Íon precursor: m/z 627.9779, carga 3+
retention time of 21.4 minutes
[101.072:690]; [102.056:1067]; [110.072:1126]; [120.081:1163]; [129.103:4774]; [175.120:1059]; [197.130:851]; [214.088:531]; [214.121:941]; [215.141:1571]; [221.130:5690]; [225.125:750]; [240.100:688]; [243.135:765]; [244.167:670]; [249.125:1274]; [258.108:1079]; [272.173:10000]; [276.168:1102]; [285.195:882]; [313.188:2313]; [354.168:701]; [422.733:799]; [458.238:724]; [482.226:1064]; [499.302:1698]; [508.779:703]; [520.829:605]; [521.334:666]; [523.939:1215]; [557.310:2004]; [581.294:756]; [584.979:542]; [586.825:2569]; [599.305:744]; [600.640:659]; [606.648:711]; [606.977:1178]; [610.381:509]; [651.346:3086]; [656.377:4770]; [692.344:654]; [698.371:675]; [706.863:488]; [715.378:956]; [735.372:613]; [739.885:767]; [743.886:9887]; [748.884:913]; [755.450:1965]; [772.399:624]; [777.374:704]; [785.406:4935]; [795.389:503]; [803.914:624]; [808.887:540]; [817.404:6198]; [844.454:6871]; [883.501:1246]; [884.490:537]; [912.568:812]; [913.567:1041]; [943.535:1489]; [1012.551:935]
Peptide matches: {"TFM[+15.9949]GQEGVVNIERETR": "99%"}
Molecular formula: C78H128N24O28S | Matched intensity: 43% | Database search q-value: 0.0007 | Neutral mass: 1880.912 Da
Assigned peaks: 175.120 y1, 276.168 y2, 508.779 y8²⁺, 586.825 y10²⁺, 651.346 y11²⁺, 715.378 y12²⁺, 743.886 y13²⁺, 817.404 y14²⁺, 249.125 b2, 706.863 y12-NH3²⁺, 735.372 y13-NH3²⁺, 785.406 y14-CH4SO²⁺, 808.887 y14-NH3²⁺, 221.130 a2, 606.648 precursor-CH4SO³⁺, 313.188 VVN internal, 101.072 Q immonium, 102.056 E immonium, 120.081 F immonium, 606.977 precursor-CH4SO³⁺ 13C

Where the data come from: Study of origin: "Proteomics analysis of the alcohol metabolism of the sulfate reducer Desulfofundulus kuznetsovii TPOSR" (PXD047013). Sample organism: Desulfofundulus sp. TPOSR. Sample details: strain: TPOSR (DSM 110707); genome: GCF_011393055.1; material: cells; treatment: lactate (20 mM) as electron donor; time: mid-exponential phase. The protein sample was treated with trypsin for digestion. The peptide ions were fragmented by HCD; the mass spectrometer was Orbitrap Exploris 480.